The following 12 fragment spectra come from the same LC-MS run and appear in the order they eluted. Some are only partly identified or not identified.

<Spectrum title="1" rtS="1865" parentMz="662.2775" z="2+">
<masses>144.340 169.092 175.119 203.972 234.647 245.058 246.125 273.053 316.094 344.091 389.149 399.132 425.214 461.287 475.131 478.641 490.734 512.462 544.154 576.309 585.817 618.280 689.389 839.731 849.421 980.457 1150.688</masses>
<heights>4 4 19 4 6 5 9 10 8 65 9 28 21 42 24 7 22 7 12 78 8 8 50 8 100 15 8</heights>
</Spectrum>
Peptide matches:
* C[Pyro-carbamidomethyl]EAMC[Carbamidomethyl]IDGTKR | likely
Fragment matches:
* 849.42 = y7
* 576.31 = y5
* 344.09 = b3
* 689.39 = y6
* 461.29 = y4
* 475.13 = b4
* 490.73 = y8++
* 425.21 = y7++
* 175.12 = y1
* 980.46 = y8
* 273.05 = b2
* 389.15 = internal C[Carbamidomethyl]ID
* 316.09 = a3
* 245.06 = a2

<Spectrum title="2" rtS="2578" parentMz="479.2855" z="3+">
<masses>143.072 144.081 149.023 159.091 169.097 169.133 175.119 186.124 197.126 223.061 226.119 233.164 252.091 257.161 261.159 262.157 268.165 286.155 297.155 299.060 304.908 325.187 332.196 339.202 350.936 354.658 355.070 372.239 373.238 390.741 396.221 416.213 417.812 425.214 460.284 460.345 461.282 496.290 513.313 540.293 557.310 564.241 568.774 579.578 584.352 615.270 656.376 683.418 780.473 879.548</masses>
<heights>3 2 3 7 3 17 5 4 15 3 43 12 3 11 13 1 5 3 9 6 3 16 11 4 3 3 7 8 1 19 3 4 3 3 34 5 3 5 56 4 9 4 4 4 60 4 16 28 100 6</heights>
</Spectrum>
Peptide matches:
* LFAPQVPVAPLQR | near certain
Fragment matches:
* 780.47 = y7
* 584.35 = y5
* 513.31 = y4
* 226.12 = internal PQ
* 683.42 = y6
* 390.74 = y7++
* 169.13 = internal VP-CO
* 325.19 = internal PQV
* 656.38 = b6
* 197.13 = internal VP
* 261.16 = b2
* 233.16 = a2
* 332.20 = b3
* 257.16 = y4++
* 557.31 = b5
* 297.16 = internal APQ
* 879.55 = y8
* 268.17 = internal PVA
* 496.29 = y4-NH3
* 175.12 = y1
* 339.20 = internal PLQ
* 396.22 = internal APQV
* 169.10 = internal AP

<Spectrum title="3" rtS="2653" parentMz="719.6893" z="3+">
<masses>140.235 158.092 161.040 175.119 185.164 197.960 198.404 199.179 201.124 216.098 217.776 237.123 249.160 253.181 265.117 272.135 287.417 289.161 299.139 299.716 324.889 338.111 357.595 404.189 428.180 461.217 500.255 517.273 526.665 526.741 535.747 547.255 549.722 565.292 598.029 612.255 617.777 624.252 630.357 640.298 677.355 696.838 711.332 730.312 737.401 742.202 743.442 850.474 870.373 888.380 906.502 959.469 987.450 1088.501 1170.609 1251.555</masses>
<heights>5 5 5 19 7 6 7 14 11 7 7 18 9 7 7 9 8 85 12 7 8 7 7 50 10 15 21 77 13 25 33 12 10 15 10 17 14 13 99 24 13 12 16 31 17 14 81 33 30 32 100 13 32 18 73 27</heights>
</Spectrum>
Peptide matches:
* NRTQN[Deamidated]DGTVTYYLILDNR | likely
* N[Deamidated]RTQNDGTVTYYLILDNR | long shot
Same sequence; the site is what is uncertain.
Fragment matches, taking the likeliest candidate:
* 906.50 = y7
* 630.36 = y5
* 289.16 = y2
* 743.44 = y6
* 517.27 = y4
* 1170.61 = y9
* 404.19 = y3
* 535.75 = b10-H2O++
* 987.45 = b9
* 888.38 = b8
* 730.31 = b6
* 870.37 = b8-H2O
* 1251.56 = b11
* 500.26 = b4
* 175.12 = y1
* 1088.50 = b10
* 237.12 = internal TY-CO
* 617.78 = b11-NH3++
* 677.36 = y11-NH3++
* 299.14 = b5-H2O++
* 201.12 = internal TV
* 428.18 = internal TYY
* 272.14 = y2-NH3
* 265.12 = internal TY
* 158.09 = y1-NH3

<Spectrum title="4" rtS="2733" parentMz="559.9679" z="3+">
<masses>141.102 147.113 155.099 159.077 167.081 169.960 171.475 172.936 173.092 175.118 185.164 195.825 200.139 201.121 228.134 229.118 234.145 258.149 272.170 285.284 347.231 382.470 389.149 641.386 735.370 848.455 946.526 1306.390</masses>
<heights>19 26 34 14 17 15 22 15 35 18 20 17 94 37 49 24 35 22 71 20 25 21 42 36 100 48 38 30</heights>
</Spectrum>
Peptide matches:
* NISAVATTAIGEMAISK at M+1 | very likely
Fragment matches:
* 735.37 = y7
* 200.14 = a2
* 228.13 = b2
* 848.46 = y8
* 389.15 = internal GEMA
* 201.12 = y4-NH3++
* 234.15 = y2
* 173.09 = internal AT
* 147.11 = y1
* 347.23 = y3
* 159.08 = internal SA

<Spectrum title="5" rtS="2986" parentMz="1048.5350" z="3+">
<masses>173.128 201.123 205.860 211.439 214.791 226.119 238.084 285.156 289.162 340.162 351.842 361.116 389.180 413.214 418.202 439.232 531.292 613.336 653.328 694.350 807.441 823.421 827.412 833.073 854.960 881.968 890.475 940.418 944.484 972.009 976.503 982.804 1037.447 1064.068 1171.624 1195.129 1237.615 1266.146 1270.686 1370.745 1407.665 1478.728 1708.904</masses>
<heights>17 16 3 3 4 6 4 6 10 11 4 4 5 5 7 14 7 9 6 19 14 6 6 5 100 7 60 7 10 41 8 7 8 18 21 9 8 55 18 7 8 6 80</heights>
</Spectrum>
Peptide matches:
* SLLGNQGSMELAYAPQNVVLNHLYIENR | near certain
Fragment matches:
* 854.96 = y14++
* 1708.90 = y14
* 890.48 = y15++
* 1266.15 = y22++
* 972.01 = y16++
* 1171.62 = y9
* 694.35 = y5
* 1270.69 = y10
* 1064.07 = y18++
* 173.13 = a2
* 201.12 = b2
* 807.44 = y6
* 439.23 = internal PQNV
* 340.16 = internal PQN
* 944.48 = y7
* 289.16 = y2
* 613.34 = b6
* 1237.62 = y21++
* 531.29 = y4
* 418.20 = y3
* 881.97 = y15-NH3++
* 653.33 = b7-NH3
* 226.12 = internal PQ
* 285.16 = internal LGN
* 413.21 = internal LGNQ

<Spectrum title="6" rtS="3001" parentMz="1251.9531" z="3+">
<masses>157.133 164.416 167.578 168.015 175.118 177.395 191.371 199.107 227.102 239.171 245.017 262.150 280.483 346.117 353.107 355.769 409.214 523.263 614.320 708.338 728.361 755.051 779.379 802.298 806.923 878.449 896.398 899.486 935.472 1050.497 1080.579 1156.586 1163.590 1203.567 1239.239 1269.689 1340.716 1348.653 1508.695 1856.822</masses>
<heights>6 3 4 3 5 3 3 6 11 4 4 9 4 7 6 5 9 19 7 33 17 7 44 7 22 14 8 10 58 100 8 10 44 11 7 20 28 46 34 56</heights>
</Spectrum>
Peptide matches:
* AIPEPSRLESFLITNQVSNFC[Carbamidomethyl]GQIN[Deamidated]GVAGQNFSR at M+2 | very likely
Fragment matches:
* 1050.50 = y10
* 935.47 = y9
* 1856.82 = y17
* 1348.65 = y13
* 1163.59 = y11
* 779.38 = y7
* 1508.70 = y14
* 708.34 = y6
* 1340.72 = b12
* 523.26 = y4
* 878.45 = y8
* 227.10 = internal PE
* 262.15 = y2
* 409.21 = y3
* 1080.58 = b10
* 614.32 = b11++
* 346.12 = internal C[Carbamidomethyl]GQ
* 199.11 = internal PE-CO
* 157.13 = a2
* 175.12 = y1

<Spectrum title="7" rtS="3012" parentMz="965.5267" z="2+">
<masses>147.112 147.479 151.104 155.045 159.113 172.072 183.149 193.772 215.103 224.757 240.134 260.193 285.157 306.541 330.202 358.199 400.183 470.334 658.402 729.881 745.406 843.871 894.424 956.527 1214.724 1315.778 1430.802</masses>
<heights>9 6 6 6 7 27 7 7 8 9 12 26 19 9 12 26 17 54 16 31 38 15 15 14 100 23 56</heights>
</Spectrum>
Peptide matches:
* GNIDVDTPFGAMKLPIIK at M+1 | near certain
Fragment matches:
* 1214.72 = y11
* 1430.80 = y13
* 470.33 = y4
* 172.07 = b2
* 260.19 = y2
* 1315.78 = y12
* 285.16 = b3
* 400.18 = b4
* 658.40 = y12++
* 956.53 = precursor-NH3++
* 147.11 = y1
* 215.10 = internal DV
* 155.05 = b2-NH3

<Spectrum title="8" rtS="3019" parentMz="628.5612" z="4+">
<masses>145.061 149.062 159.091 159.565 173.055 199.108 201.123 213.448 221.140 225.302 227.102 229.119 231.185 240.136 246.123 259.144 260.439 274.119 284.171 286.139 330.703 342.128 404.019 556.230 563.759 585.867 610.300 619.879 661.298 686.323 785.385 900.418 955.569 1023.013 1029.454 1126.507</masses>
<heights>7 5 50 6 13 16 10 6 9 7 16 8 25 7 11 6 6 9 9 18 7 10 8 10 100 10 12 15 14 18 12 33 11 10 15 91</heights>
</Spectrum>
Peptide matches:
* DGLLDKLQDISWPEDVDWTHK at M+1 | very likely
Fragment matches:
* 563.76 = y9++
* 1126.51 = y9
* 159.09 = imm W
* 900.42 = y7
* 286.14 = b3
* 686.32 = y5
* 199.11 = internal PE-CO
* 227.10 = internal PE
* 1029.45 = y8
* 173.06 = b2
* 785.39 = y6
* 246.12 = internal SW-CO
* 201.12 = internal IS
* 342.13 = internal PED
* 284.17 = y2
* 274.12 = internal SW
* 229.12 = internal LD
* 145.06 = a2

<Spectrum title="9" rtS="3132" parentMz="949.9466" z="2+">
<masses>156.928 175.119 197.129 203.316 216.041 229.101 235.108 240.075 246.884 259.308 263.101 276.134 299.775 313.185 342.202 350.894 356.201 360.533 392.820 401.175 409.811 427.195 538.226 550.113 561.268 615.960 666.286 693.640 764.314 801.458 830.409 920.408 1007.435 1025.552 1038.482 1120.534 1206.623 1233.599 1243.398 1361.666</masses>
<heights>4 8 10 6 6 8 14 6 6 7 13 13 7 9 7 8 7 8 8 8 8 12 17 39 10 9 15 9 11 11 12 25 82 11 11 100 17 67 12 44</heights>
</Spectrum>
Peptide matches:
* N[Deamidated]FFQQIISGVEYC[Carbamidomethyl]HR | near certain
Fragment matches:
* 1120.53 = y9
* 1007.44 = y8
* 1233.60 = y10
* 1361.67 = y11
* 920.41 = y7
* 538.23 = b4
* 666.29 = b5
* 235.11 = a2
* 276.13 = internal FQ
* 263.10 = b2
* 764.31 = y5
* 175.12 = y1

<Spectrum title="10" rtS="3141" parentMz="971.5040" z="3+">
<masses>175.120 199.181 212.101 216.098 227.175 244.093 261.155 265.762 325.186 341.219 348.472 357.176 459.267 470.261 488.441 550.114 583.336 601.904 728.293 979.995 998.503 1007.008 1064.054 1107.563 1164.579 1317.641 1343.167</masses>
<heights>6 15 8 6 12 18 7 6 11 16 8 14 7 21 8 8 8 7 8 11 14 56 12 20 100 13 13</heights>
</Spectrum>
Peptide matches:
* ILNEIDSLPNILEEIAKEDEDKQNK at M+2 | very likely
Fragment matches:
* 1164.58 = y20++
* 1007.01 = y17++
* 470.26 = b4
* 244.09 = internal NE
* 341.22 = b3
* 199.18 = a2
* 357.18 = internal LNE
* 998.50 = y17-NH3++
* 1317.64 = y11
* 227.18 = b2
* 325.19 = internal LPN
* 583.34 = b5
* 212.10 = internal PN
* 261.16 = y2
* 216.10 = internal NE-CO

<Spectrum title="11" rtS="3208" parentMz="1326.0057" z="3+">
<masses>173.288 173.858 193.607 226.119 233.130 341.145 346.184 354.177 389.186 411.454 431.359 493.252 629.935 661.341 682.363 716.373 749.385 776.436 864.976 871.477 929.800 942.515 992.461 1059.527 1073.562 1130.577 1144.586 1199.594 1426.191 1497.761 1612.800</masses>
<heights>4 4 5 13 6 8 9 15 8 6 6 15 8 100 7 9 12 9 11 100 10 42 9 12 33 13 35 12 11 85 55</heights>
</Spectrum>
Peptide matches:
* VDKETLEMLASLGMSDTLGISAVDPQQAMAPIPAFGGGR at M+2 | very likely
Fragment matches:
* 661.34 = y7
* 871.48 = y9
* 1497.76 = y15
* 1612.80 = y16
* 942.52 = y10
* 1144.59 = y12
* 1073.56 = y11
* 354.18 = internal PQQ
* 493.25 = y5
* 1130.58 = b10
* 226.12 = internal PQ
* 749.39 = y15++
* 1199.59 = b11-H2O
* 346.18 = y4
* 389.19 = internal SLGM
* 341.15 = internal DPQ

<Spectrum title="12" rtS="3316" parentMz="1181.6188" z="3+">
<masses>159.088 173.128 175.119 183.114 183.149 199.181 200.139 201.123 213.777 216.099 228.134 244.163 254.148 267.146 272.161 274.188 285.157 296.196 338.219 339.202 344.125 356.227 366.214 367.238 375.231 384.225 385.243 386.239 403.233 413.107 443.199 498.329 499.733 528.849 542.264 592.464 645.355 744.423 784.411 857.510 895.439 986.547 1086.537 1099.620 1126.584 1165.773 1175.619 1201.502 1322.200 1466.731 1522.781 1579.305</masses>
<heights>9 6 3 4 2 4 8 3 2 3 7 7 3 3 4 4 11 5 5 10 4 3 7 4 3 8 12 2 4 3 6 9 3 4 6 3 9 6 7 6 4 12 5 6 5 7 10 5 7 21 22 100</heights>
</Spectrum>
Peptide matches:
* LLSALIC[Carbamidomethyl]EYLDWAQLNHTLIVYQPESNLPK at M+1 | toss-up
Fragment matches:
* 1579.31 = y26++
* 1522.78 = y25++
* 385.24 = b4
* 1175.62 = precursor-NH3+++
* 498.33 = b5
* 200.14 = internal LN-CO
* 228.13 = internal LN
* 784.41 = y7
* 244.16 = y2
* 173.13 = internal LS-CO
* 296.20 = b3-H2O
* 272.16 = internal LSA
* 183.11 = internal LS-H2O
* 895.44 = y8-NH3
* 367.24 = b4-H2O
* 199.18 = a2
* 201.12 = internal LS
* 254.15 = internal LSA-H2O

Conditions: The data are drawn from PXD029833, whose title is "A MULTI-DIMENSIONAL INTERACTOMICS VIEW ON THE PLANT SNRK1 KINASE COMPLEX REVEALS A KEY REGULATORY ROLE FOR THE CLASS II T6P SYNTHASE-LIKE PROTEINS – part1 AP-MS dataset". Sample from Arabidopsis thaliana. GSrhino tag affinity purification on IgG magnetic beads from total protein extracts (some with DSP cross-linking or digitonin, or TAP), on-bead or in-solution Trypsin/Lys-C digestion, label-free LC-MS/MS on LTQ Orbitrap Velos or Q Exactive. The proteins had been digested by trypsin.